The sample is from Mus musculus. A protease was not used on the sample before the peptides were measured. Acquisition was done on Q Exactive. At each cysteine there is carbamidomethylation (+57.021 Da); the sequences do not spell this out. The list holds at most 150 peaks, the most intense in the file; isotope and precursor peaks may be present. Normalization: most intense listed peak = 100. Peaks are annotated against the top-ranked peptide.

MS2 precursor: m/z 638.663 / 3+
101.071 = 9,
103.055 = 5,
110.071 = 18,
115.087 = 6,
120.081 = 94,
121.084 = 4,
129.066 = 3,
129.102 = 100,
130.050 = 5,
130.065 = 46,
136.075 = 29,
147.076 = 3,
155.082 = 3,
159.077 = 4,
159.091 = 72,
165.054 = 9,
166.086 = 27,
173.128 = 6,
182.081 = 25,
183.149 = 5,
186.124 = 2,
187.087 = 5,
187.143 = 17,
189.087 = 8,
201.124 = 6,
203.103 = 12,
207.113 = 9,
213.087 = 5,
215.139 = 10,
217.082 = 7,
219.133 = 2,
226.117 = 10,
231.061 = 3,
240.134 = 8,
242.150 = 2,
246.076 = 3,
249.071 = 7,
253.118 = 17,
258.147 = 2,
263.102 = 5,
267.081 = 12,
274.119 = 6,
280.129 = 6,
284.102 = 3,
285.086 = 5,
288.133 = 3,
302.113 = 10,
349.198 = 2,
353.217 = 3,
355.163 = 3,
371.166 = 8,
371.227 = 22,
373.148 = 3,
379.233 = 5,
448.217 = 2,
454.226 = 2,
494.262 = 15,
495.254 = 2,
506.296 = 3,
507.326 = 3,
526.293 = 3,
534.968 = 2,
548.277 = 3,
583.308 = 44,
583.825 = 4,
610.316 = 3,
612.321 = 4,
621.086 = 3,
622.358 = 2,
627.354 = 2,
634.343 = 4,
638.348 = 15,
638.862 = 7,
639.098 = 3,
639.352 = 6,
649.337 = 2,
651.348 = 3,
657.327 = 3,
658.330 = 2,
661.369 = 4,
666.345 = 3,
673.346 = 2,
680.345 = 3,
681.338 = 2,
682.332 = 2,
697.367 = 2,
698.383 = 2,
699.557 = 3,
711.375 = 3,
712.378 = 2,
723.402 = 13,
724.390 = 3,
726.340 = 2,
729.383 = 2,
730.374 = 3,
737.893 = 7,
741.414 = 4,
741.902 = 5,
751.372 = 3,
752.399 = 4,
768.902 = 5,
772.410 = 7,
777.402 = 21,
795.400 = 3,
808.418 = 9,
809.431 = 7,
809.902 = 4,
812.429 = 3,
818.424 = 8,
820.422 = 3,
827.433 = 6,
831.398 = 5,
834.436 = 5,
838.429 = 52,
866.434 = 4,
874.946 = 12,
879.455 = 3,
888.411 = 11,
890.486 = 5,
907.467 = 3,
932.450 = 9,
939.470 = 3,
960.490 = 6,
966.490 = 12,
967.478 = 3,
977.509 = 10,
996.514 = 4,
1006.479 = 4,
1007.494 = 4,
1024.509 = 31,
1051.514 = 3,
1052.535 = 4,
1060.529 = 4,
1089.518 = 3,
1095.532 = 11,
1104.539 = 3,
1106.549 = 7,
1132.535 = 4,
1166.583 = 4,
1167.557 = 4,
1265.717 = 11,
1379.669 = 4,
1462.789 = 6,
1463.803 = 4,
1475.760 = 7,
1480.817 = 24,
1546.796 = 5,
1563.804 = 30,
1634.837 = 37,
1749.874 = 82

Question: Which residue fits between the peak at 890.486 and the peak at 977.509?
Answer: The gap amounts to 87.023; the matching residue is serine (S) at residue mass 87.032.

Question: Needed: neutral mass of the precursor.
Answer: A neutral mass of 1912.967 Da follows from (m/z − 1.00728) × 3.

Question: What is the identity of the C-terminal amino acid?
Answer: Phenylalanine, i.e. F.

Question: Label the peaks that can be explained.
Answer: 166.09: y1+ +F; 280.13: y2+ +N; 649.34: y6+; 777.40: y7+ +Q; 890.49: y8+ +I; 977.51: y9+ +S; 1106.55: y10+ +E; 666.35: y12++ +PQ; 258.15: b2+ +KE; 371.23: b3+ +L; 583.31: b5+ +PD; 808.42: b7+ +PQ; 1024.51: b9+ +ES; 711.38: b12++ +IQR; 1563.80: b14+ +AA; 1634.84: b15+ +A; 874.95: b16++ +N; 263.10: y2-NH3+; 960.49: y9-NH3+; 1089.52: y10-NH3+; 657.33: y12-H2O++; 820.42: y15-NH3++; 240.13: b2-H2O+; 353.22: b3-H2O+; 1006.48: b9-H2O+; 1475.76: b13-NH3+; 737.89: b13-H2O++; 1546.80: b14-NH3+; 866.43: b16-NH3++; 355.16: internal-PQE; 101.07: imm Q; 120.08: imm F; 121.08: imm F isotope

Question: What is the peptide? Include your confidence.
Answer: KELPDPQESIQRAAANF (0.99)

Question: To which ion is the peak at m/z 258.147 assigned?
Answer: The peak at m/z 258.147 belongs to b2+, i.e. the first 2 residues (KE), charge 1+.